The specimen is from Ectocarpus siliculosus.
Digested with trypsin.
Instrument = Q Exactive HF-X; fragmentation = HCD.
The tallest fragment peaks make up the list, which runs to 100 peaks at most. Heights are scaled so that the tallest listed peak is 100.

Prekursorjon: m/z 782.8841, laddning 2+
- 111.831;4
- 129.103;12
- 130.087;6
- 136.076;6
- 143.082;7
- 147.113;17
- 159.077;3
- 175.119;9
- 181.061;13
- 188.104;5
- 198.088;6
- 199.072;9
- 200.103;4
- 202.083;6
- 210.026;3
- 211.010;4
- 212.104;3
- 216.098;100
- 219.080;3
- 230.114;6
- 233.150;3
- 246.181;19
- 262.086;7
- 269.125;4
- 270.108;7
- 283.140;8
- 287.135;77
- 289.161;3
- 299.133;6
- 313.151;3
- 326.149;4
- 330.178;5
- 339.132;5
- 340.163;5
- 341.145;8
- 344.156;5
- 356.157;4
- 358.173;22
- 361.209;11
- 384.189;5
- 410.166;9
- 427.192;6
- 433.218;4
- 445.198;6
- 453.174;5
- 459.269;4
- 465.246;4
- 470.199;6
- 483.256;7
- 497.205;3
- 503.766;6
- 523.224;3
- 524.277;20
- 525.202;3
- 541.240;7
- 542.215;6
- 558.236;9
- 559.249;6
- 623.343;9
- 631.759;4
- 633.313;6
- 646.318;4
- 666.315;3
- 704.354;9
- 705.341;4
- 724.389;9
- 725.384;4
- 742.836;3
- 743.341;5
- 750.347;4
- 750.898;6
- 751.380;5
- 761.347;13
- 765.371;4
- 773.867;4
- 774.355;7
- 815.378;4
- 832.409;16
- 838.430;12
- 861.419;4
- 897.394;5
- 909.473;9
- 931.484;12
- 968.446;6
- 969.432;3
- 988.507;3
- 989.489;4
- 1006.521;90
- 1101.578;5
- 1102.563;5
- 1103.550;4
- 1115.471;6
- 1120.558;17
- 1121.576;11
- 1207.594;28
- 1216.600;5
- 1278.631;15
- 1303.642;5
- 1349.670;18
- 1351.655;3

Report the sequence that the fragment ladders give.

Precursor m/z = 782.8841, charge = 2+, neutral mass = 1563.754 Da.

The y series goes from the C-terminus, and its starting value is water plus a proton (19.018):
y1 147.113: +128.095 = K
y2 246.181: +99.068 = V
y3 361.209: +115.028 = D
y4 524.277: +163.068 = Y
y5 623.343: +99.066 = V
y6 724.389: +101.046 = T
y7 838.430: +114.041 = N
y8 909.473: +71.043 = A
y9 1006.521: +97.048 = P
y10 1120.558: +114.037 = N
y11 1207.594: +87.036 = S
y12 1278.631: +71.037 = A
y13 1349.670: +71.039 = A
The last y ion falls 215.09 short of MH+, which corresponds to a mass that would fit N + T, or Q + S

b ladder, read from the N-terminal end, beginning with a proton (1.007):
b2 216.098: +215.091 = a mass that would fit N + T, or Q + S
b3 287.135: +71.037 = A
b4 358.173: +71.038 = A
b6 559.249: +201.076 = a mass that would fit N + S

These singly charged ions give only part of the sequence: (215.091 Da)AASNPANTVYDVK.

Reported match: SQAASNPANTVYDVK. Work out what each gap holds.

215.091: SQ, 215.091 by calculation
The whole peptide comes to 1563.753 Da, against 1563.754 measured.

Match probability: 99%
Peak labels: b2 at 216.098, y9 at 1006.521, b3 at 287.135, y11 at 1207.594, b4 at 358.173, y4 at 524.277, y2 at 246.181, y13 at 1349.670, y10 at 1120.558, y1 at 147.113, y12 at 1278.631, y7 at 838.430, y1-H2O at 129.103, y3 at 361.209, b2-NH3 at 199.072, y5 at 623.343, y6 at 724.389, y8 at 909.473, b4-NH3 at 341.145, internal NPA at 283.140, internal PANTV at 483.256, internal AA at 143.082, b6-H2O at 541.240, b3-NH3 at 270.108, y9^2+ at 503.766, imm(Y) at 136.076, y1-NH3 at 130.087, b5-H2O at 427.192, b2-H2O at 198.088, internal AAS at 230.114, internal SNP at 299.133, b6-NH3 at 542.215, b6 at 559.249, internal SN at 202.083, a4 at 330.178, b4-H2O at 340.163, internal PANT at 384.189, y10-H2O at 1102.563, a2 at 188.104, internal AASN at 344.156, y10-NH3 at 1103.550, internal PANTVY at 646.318, b3-H2O at 269.125, y9-NH3 at 989.489, internal QA at 200.103, y9-H2O at 988.507, internal NP at 212.104, internal AS at 159.077